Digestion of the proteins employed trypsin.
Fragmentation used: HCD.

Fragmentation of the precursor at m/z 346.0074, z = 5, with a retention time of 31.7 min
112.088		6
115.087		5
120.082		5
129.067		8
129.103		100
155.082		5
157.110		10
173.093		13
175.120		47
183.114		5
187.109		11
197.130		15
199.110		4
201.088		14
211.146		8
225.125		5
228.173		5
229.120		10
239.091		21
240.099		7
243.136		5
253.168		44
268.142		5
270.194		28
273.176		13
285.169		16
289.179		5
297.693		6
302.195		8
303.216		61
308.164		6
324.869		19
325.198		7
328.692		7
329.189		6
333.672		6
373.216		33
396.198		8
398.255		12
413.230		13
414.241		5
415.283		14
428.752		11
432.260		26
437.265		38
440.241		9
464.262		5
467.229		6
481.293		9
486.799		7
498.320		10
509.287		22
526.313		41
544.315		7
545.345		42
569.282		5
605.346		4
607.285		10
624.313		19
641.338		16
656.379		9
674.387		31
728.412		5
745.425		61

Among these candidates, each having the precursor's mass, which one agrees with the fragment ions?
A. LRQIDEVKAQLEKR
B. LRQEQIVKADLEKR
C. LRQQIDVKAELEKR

C, namely LRQQIDVKAELEKR. Series b and y, matched ions: 7 for A, 7 for B and 15 for C.

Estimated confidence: 99%
Ion assignments:
Imm-R-17	112.088
y(1)-18	157.110
int. AE-28	173.093
y(1)	175.120
int. AE	201.088
int. EL-18	225.125
int. VK	228.173
int. ID	229.120
int. EL	243.136
b(2)-17	253.168
b(2)	270.194
y(4)^2	273.176
int. RQ	285.169
y(2)	303.216
y(8)^3	324.869
y(5)-18^2	328.692
y(6)^2	373.216
b(3)	398.255
int. RQQ	413.230
int. DVKA	414.241
y(7)-17^2	428.752
y(3)	432.260
y(7)^2	437.265
y(8)^2	486.799
a(4)	498.320
b(4)-17	509.287
b(4)	526.313
y(9)^2	544.315
y(4)	545.345
y(5)-18	656.379
y(5)	674.387
y(6)	745.425